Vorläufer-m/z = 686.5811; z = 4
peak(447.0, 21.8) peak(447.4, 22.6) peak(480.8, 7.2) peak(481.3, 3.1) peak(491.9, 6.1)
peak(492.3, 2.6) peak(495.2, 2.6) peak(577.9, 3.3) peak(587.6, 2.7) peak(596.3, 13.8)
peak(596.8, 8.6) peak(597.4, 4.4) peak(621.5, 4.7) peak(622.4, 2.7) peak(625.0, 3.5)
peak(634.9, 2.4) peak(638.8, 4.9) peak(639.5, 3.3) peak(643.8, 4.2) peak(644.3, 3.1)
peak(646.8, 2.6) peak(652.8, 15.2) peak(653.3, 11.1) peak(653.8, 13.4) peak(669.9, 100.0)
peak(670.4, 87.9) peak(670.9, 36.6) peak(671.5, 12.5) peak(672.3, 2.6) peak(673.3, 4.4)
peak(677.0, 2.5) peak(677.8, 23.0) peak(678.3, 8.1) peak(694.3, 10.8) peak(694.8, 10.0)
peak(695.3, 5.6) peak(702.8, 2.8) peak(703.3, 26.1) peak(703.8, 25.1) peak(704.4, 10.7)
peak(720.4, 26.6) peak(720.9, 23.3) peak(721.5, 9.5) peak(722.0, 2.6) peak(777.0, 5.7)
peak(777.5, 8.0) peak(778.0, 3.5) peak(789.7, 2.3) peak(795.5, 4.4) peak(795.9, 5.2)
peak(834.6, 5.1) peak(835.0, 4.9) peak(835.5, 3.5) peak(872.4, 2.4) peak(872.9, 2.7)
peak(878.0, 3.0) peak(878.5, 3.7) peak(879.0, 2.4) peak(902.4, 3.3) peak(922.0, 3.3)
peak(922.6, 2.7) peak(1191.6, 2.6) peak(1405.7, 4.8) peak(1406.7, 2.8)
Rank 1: DN[Deamidated]EEREQSSDLTPSGDVSPVKPLSR
ID confidence: 50%
Not ruled out: DNEEREQ[Deamidated]SSDLTPSGDVSPVKPLSR [30%]
Protein's organism: Homo sapiens
Assignments for the leading candidate:
y(13)++	669.9
y(14)++	720.4
b(12)++	703.3
y(13)+++	447.0
b(11)++	652.8
b(10)++	596.3
y(9)++	491.9
y(15)++	777.0
y(16)++	834.6
b(12)	1405.7
y(12)++	621.5
b(7)	902.4
y(17)++	878.0
b(12) M+1	1406.7
b(10)	1191.6
b(8)++	495.2

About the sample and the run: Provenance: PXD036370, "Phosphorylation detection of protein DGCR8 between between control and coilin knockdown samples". Species sampled: Homo sapiens. SDS-PAGE band of DGCR8 excised, reduced with DTT, alkylated with iodoacetamide, in-gel trypsin digested; nanoLC C18 90 min gradient; Orbitrap Fusion positive mode DDA, Orbitrap MS1, ion trap CID MS/MS. Recorded for this sample: material: DGCR8 protein gel band; genotype: control; extract: in-gel tryptic digest. Enzyme: trypsin. Acquired on Orbitrap Fusion with CID. The fragment scans are low resolution (about ±0.5 m/z).